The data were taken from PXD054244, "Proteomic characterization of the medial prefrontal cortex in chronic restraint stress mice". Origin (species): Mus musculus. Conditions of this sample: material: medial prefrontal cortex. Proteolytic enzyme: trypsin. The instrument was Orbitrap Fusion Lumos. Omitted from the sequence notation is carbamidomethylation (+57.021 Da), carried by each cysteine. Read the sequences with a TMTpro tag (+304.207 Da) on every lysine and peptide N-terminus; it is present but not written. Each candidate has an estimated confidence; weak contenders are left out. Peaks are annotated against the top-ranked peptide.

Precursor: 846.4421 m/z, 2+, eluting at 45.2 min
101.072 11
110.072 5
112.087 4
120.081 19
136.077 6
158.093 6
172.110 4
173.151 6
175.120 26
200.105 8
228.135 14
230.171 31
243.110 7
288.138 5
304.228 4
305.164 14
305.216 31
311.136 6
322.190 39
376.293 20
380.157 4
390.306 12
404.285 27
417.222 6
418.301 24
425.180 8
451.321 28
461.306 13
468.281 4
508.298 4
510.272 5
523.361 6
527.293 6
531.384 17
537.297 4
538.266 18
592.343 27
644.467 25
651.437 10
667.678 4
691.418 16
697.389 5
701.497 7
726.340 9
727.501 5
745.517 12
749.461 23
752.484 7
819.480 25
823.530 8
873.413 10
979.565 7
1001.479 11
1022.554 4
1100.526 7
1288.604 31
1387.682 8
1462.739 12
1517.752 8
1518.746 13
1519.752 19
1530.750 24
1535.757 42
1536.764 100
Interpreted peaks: 175.12 y1 +R; 322.19 y2 +F; 538.27 y4 +SE; 726.34 y6 +ST; 873.41 y7 +F; 1001.48 y8 +Q; 1100.53 y9 +V; 1288.60 y11 +GM; 404.29 b1 +V; 461.31 b2 +G; 592.34 b3 +M; 691.42 b4 +V; 819.48 b5 +Q; 1517.75 b11; 158.09 y1-NH3; 305.16 y2-NH3; 376.29 a1; 288.14 int(GMV); 101.07 imm Q; 112.09 imm R-NH3; 120.08 imm F; 305.22 tag ion; 1518.75 b11 iso1; 1519.75 b11 iso2
Potential peptides:
1. VGMVQFSTSEFR (99%)
PTMs: only the fixed ones; Formula: C69[13C]7H119N17[15N]2O22S; Error: +1.4 ppm; Explained intensity: 44%; Measured neutral mass: 1690.870 Da